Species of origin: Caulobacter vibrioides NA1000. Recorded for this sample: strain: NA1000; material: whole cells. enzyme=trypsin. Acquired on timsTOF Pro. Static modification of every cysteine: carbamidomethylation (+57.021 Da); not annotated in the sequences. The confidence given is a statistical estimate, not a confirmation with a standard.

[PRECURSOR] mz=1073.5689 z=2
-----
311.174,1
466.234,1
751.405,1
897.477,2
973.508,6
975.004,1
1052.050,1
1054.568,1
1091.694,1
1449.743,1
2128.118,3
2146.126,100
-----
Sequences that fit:
1. TVHGALATLNDGVEAPRPAEK [90%]
PTMs: none; Molecular formula: C92H152N28O31; Matched intensity: 92%; Bonds covered: 5 of 20; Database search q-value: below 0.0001; Protein: ROS/MUCR transcriptional regulator (CCNA_01418, A0A0H3C7B0); Protein positions: 47-67; Organism: Caulobacter vibrioides; Neutral mass: 2145.123 Da; Order not shown by the fragments: T1-V2, H3-A5, L6-T8, L9-V13, E14-A15, P16-K21
Annotation: b5 = 466.234 | b8 = 751.405 | y8 = 897.477 | y19^2 = 973.508 | b15 = 1449.743 | parent = 2146.126